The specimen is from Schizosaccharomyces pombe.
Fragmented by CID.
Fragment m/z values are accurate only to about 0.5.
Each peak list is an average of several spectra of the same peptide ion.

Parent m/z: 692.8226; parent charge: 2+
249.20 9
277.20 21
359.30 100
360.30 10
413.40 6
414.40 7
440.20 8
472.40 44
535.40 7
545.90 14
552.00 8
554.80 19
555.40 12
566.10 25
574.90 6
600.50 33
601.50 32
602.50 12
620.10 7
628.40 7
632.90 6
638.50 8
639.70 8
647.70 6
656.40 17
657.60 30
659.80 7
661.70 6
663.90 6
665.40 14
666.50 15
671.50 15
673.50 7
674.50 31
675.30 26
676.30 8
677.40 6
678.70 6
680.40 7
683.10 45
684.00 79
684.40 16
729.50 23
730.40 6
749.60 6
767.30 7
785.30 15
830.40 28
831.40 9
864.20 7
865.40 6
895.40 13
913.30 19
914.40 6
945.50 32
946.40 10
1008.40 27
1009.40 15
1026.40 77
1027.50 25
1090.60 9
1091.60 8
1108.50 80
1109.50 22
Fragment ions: 359.30 -> y3 +PSR | 472.40 -> y4 +L | 600.50 -> y5 +Q | 729.50 -> y6 +E | 830.40 -> y7 +T | 945.50 -> y8 +D | 1108.50 -> y9 +Y | 554.80 -> y9^2 | 277.20 -> b2 +FE | 440.20 -> b3 +Y | 555.40 -> b4 +D | 656.40 -> b5 +T | 785.30 -> b6 +E | 913.30 -> b7 +Q | 1026.40 -> b8 +L | 1090.60 -> y9-H2O | 638.50 -> b5-H2O | 767.30 -> b6-H2O | 895.40 -> b7-H2O | 1008.40 -> b8-H2O | 249.20 -> a2 | 628.40 -> a5 | 684.00 -> p-H2O^2 | 360.30 -> y3+i | 730.40 -> y6+i | 831.40 -> y7+i | 914.40 -> b7+i | 946.40 -> y8+i | 1009.40 -> b8-H2O+i | 1027.50 -> b8+i | 1109.50 -> y9+i
Suggested sequence: FEYDTEQLPSR
Match probability: 99%
Elemental formula: C61H89N15O22
Cleavages seen: 7 of 10
Stretches of unproven order: F1-E2, P9-R11